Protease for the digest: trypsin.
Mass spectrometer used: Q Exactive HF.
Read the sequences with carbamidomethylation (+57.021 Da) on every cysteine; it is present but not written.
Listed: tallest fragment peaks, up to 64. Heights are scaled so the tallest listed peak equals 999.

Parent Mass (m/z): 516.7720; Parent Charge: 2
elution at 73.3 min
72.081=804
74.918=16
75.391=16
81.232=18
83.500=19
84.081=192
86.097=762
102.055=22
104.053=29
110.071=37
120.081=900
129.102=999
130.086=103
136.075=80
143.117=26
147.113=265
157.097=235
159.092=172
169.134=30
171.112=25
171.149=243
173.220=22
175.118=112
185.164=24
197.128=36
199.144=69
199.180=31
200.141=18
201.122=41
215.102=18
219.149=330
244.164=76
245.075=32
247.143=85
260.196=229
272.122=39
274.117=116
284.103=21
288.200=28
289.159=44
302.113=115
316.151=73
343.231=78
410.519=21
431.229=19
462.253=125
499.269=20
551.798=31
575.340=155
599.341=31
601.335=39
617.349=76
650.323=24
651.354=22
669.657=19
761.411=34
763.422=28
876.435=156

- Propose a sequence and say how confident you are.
  GVDWLSDLK [99%]

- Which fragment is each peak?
  * 72.081 = immonium V
* 84.081 = immonium K-NH3
* 86.097 = immonium L/I
* 129.102 = a2
* 130.086 = y1-NH3
* 147.113 = y1
* 157.097 = b2
* 159.092 = immonium W
* 201.122 = internal LS
* 215.102 = internal VD
* 260.196 = y2
* 272.122 = b3
* 274.117 = internal DW-CO
* 302.113 = internal DW
* 316.151 = internal LSD
* 462.253 = y4
* 575.340 = y5
* 761.411 = y6
* 876.435 = y7

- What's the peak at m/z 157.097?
  The peak at m/z 157.097 is b2: the first 2 residues (GV), charge 1+.

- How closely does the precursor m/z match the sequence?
  Calc. m/z 516.7717, error +0.7 ppm.